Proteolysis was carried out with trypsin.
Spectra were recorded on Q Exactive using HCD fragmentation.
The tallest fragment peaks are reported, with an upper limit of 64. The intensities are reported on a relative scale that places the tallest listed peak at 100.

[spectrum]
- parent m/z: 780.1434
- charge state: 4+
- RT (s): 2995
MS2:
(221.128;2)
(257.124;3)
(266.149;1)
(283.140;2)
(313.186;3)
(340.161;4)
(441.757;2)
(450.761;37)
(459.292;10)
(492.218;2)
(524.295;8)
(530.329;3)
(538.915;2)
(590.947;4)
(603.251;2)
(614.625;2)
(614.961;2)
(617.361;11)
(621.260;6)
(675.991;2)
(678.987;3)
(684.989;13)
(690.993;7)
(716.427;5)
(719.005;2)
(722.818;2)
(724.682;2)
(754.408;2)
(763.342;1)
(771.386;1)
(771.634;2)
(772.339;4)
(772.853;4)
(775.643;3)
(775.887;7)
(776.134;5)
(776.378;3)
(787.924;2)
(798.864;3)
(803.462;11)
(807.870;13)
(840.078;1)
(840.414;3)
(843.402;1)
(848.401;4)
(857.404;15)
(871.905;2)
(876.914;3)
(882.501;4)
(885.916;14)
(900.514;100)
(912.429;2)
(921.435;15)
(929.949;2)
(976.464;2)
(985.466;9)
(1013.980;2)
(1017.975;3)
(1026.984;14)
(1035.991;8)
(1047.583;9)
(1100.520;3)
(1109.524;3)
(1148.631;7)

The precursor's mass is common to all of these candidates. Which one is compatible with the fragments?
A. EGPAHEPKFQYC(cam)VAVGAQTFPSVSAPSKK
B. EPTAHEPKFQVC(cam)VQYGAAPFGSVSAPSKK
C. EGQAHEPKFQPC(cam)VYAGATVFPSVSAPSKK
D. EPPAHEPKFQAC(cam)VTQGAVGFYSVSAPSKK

The answer is A, EGPAHEPKFQYC(cam)VAVGAQTFPSVSAPSKK. The b and y ions that match come to 25 for A, 5 for B, 13 for C and 5 for D.

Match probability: 99%
What each peak is: 459.292 (y4), 530.329 (y5), 617.361 (y6), 716.427 (y7), 803.462 (y8), 900.514 (y9), 450.761 (y9 2+), 1047.583 (y10), 524.295 (y10 2+), 1148.631 (y11), 787.924 (y16 2+), 492.218 (b5), 621.260 (b6), 722.818 (b12 2+), 807.870 (b14 2+), 538.915 (b14 3+), 857.404 (b15 2+), 885.916 (b16 2+), 590.947 (b16 3+), 921.435 (b17 2+), 614.625 (b17 3+), 985.466 (b18 2+), 1035.991 (b19 2+), 690.993 (b19 3+), 1109.524 (b20 2+), 882.501 (y9-H2O), 441.757 (y9-H2O 2+), 603.251 (b6-H2O), 763.342 (b13-H2O 2+), 798.864 (b14-H2O 2+), 848.401 (b15-H2O 2+), 876.914 (b16-H2O 2+), 912.429 (b17-H2O 2+), 1026.984 (b19-H2O 2+), 1100.520 (b20-H2O 2+), 775.643 (parent-H2O 4+), 775.887 (parent-NH3 4+), 257.124 (internal GAQ), 313.186 (internal PSK), 614.961 (b17 3+ isotope), 776.134 (parent-NH3 4+ isotope), 776.378 (parent-NH3 4+ 2nd isotope)